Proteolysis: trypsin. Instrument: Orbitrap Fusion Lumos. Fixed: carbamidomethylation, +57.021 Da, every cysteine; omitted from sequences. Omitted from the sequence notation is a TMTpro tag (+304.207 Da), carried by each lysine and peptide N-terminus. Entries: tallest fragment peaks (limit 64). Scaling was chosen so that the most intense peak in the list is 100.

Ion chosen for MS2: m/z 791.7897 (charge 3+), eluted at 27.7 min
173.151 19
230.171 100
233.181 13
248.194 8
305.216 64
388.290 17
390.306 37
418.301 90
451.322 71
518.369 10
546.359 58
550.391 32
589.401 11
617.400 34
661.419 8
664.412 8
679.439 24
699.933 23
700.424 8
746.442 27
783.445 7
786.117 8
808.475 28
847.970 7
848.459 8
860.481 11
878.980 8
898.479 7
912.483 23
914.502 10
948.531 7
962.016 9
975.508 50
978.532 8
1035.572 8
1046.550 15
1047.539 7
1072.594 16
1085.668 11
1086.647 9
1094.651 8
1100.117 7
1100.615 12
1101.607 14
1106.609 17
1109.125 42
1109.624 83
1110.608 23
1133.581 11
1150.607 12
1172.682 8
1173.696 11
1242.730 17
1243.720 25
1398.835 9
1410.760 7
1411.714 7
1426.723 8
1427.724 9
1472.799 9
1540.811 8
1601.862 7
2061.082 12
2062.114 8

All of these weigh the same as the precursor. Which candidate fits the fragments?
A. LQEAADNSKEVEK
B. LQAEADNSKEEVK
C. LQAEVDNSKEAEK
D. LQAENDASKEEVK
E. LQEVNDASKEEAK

Choice D, LQAENDASKEEVK.

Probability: 99%
Fragment matches:
418.301,b1+
451.322,y1+
305.216,whole tag
546.359,b2+
975.508,b6+
390.306,a1+
617.400,b3+
550.391,y2+
808.475,y4+
746.442,b4+
679.439,y3+
699.933,y7++
912.483,b11++
1046.550,b7+
860.481,b5+
1133.581,b8+
589.401,a3+
518.369,a2+
914.502,y11++
1398.835,y7+
962.016,b12++
786.117,p-NH3+++
661.419,y3-H2O+
978.532,y12++
664.412,y6++
878.980,y10++
783.445,b9++
847.970,b10++